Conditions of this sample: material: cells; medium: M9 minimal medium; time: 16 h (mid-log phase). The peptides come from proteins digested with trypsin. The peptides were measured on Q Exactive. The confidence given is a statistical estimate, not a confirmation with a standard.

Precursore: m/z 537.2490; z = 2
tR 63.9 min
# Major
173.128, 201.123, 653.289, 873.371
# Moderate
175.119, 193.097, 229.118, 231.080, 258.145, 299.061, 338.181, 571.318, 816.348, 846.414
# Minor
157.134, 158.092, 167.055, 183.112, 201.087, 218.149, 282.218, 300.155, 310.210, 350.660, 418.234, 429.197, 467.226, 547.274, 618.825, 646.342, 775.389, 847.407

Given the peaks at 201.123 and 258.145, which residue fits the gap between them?
For a gap of 57.022, the match is glycine (G), with residue mass 57.021.

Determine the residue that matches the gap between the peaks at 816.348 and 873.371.
The spacing comes out at 57.023. That corresponds to glycine (G), residue mass 57.021.

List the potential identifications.
SLGYGEEYR
Probability correct: 0.99
Alternatives: none close

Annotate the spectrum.
173.128 [a2], 873.371 [y7], 201.123 [b2], 653.289 [y5], 175.119 [y1], 338.181 [y2], 816.348 [y6], 258.145 [b3], 158.092 [y1-NH3], 467.226 [y3], 183.112 [b2-H2O]

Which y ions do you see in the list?
y1, y2, y3, y5, y6 and y7.